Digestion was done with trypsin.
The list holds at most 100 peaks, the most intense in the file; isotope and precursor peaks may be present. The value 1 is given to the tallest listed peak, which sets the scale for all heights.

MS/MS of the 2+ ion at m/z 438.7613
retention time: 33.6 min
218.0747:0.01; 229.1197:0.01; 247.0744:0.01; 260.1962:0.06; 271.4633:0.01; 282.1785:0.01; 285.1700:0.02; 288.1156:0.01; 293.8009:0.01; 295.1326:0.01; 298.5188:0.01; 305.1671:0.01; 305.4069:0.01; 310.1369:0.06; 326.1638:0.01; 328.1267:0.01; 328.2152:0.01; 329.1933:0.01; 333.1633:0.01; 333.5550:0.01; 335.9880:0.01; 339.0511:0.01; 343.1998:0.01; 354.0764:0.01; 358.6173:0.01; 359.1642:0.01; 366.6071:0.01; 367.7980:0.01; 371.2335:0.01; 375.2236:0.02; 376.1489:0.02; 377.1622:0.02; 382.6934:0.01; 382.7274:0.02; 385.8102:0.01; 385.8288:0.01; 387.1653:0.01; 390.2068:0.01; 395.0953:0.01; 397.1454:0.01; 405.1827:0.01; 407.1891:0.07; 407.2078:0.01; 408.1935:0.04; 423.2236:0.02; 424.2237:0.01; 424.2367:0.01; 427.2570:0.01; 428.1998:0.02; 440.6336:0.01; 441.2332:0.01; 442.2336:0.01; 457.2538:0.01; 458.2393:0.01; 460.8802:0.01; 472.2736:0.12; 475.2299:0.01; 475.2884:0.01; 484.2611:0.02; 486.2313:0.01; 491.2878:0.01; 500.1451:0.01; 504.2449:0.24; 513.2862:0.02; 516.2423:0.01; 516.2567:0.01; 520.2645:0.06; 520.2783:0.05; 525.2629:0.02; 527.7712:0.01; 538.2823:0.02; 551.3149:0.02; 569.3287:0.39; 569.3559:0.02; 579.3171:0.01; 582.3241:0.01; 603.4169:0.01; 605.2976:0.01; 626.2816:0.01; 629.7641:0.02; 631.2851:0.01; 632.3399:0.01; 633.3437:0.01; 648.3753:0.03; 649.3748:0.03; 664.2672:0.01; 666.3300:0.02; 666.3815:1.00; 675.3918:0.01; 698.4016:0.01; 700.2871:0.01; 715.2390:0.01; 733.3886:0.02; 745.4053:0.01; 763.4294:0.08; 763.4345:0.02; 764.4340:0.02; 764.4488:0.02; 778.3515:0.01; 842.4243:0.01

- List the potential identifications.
  1. LPPPPDIK (prob. 99%)

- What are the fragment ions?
  260.20 -> y2; 375.22 -> y3; 472.27 -> y4; 569.33 -> y5; 285.17 -> y5++; 666.38 -> y6; 763.43 -> y7; 551.31 -> y5-H2O; 648.38 -> y6-H2O; 229.12 -> internal DI; 310.14 -> internal PPD; 407.19 -> internal PPPD; 423.22 -> internal PPDI; 504.24 -> internal PPPPD; 520.28 -> internal PPPDI; 408.19 -> internal PPPD isotope; 424.22 -> internal PPDI isotope; 764.43 -> y7 isotope

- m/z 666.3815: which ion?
  The peak at m/z 666.3815 is assigned to y6, which represents the last 6 residues (PPPDIK), charge 1+.

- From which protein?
  RNA-binding protein FXR1 (FXR1, P51114), residues 49 to 56.